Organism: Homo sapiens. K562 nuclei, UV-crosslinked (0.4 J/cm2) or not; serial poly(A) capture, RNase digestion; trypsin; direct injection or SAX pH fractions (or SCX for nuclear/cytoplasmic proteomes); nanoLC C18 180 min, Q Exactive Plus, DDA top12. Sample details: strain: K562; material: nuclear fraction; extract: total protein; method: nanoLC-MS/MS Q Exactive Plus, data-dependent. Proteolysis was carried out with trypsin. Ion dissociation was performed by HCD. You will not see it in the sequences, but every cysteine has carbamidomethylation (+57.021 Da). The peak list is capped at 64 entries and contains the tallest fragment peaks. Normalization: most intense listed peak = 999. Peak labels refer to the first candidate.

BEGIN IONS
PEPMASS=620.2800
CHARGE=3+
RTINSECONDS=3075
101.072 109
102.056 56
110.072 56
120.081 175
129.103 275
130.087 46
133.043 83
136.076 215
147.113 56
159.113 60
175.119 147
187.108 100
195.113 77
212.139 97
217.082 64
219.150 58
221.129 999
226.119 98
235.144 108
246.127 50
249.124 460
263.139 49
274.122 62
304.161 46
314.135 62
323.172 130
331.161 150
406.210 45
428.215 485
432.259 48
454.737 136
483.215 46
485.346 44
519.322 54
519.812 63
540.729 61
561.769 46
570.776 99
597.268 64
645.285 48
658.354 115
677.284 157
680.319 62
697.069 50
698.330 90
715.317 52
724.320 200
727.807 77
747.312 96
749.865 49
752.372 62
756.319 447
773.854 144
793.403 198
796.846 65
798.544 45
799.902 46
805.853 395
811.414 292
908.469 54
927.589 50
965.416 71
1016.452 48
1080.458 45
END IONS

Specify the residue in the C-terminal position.
Arginine (R).

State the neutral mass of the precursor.
By the relation M = (m/z − 1.00728) × 3, M is 1857.818 Da.

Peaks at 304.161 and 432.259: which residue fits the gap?
The spacing comes out at 128.098. That corresponds to lysine (K), residue mass 128.095.

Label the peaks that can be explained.
175.119 (y(1)) | 304.161 (y(2)) | 432.259 (y(3)) | 658.354 (y(5)) | 965.416 (y(7)) | 483.215 (y(7)²⁺) | 540.729 (y(8)²⁺) | 597.268 (y(9)²⁺) | 677.284 (y(10)²⁺) | 727.807 (y(11)²⁺) | 756.319 (y(12)²⁺) | 805.853 (y(13)²⁺) | 249.124 (b(2)) | 1016.452 (y(8)-CH4SO) | 645.285 (y(10)-CH4SO²⁺) | 724.320 (y(12)-CH4SO²⁺) | 747.312 (y(12)-H2O²⁺) | 773.854 (y(13)-CH4SO²⁺) | 796.846 (y(13)-H2O²⁺) | 221.129 (a(2)) | 246.127 (int. CL-CO) | 274.122 (int. CL) | 102.056 (Imm-E) | 120.081 (Imm-F) | 133.043 (Imm-C(cam))

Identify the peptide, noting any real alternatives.
TFVGTCLDM(ox)CPEKER
How sure: 0.90

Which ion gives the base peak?
The ion observed at m/z 221.129 is a(2). It represents the first 2 residues (TF), charge 1+, minus CO.